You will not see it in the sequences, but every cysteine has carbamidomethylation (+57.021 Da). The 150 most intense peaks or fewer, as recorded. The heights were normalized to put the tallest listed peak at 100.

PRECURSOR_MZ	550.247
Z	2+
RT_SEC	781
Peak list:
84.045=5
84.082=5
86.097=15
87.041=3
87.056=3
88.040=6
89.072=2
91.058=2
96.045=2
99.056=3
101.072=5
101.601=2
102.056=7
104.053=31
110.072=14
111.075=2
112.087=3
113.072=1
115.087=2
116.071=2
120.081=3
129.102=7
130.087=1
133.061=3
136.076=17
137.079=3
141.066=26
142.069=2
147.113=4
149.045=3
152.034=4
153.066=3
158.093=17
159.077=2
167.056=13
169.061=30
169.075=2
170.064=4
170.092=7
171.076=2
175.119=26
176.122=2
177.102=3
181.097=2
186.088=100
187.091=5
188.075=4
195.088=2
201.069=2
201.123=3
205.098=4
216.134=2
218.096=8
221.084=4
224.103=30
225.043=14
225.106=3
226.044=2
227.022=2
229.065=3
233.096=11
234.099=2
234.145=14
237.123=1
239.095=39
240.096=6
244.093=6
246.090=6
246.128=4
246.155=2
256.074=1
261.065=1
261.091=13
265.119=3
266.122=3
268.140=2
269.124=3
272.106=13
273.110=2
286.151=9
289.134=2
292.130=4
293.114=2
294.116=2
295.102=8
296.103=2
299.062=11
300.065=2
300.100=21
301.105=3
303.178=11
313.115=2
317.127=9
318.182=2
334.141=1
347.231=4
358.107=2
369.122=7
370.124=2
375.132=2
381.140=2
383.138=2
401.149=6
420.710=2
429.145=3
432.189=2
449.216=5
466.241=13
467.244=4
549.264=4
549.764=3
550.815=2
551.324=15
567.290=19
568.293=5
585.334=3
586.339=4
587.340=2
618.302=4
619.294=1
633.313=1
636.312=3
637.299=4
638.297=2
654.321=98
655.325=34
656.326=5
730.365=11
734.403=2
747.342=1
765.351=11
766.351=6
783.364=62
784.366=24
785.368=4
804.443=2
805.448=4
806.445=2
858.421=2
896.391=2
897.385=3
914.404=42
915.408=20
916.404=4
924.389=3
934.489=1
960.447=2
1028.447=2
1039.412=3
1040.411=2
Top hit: ANMESTYQR (99%)
PTMs: none | Chemical formula: C44H70N14O17S | Theoretical neutral mass: 1098.4764 Da | Explained intensity: 62% | Bonds covered: 8 of 8 | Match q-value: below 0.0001
Marked peaks: 84.045 -> Imm-E-H2O, 87.056 -> Imm-N, 101.072 -> Imm-Q, 102.056 -> Imm-E, 104.053 -> Imm-M, 112.087 -> Imm-R-NH3, 136.076 -> Imm-Y, 137.079 -> Imm-Y isotope, 158.093 -> a_2, 169.061 -> b_2-NH3, 170.064 -> b_2-NH3 isotope, 175.119 -> y_1, 176.122 -> y_1 isotope, 186.088 -> b_2, 187.091 -> b_2 isotope, 218.096 -> internal-NM-CO, 233.096 -> internal-ME-CO, 234.099 -> internal-ME-CO isotope, 237.123 -> internal-TY-CO, 246.090 -> internal-NM, 261.091 -> internal-ME, 265.119 -> internal-TY, 286.151 -> y_2-NH3, 289.134 -> a_3, 292.130 -> internal-YQ, 300.100 -> b_3-NH3, 301.105 -> b_3-NH3 isotope, 303.178 -> y_2, 317.127 -> b_3, 375.132 -> internal-NME, 429.145 -> b_4-NH3, 449.216 -> y_3-NH3, 466.241 -> y_3, 467.244 -> y_3 isotope, 567.290 -> y_4, 568.293 -> y_4 isotope, 636.312 -> y_5-H2O, 637.299 -> y_5-NH3, 638.297 -> y_5-NH3 isotope, 654.321 -> y_5, 655.325 -> y_5 isotope, 656.326 -> y_5 2nd isotope, 765.351 -> y_6-H2O, 766.351 -> y_6-H2O isotope, 783.364 -> y_6, 784.366 -> y_6 isotope, 785.368 -> y_6 2nd isotope, 896.391 -> y_7-H2O, 897.385 -> y_7-NH3, 914.404 -> y_7, 915.408 -> y_7 isotope, 916.404 -> y_7 2nd isotope, 1028.447 -> y_8

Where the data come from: The protease here was trypsin. Ion dissociation was performed by HCD.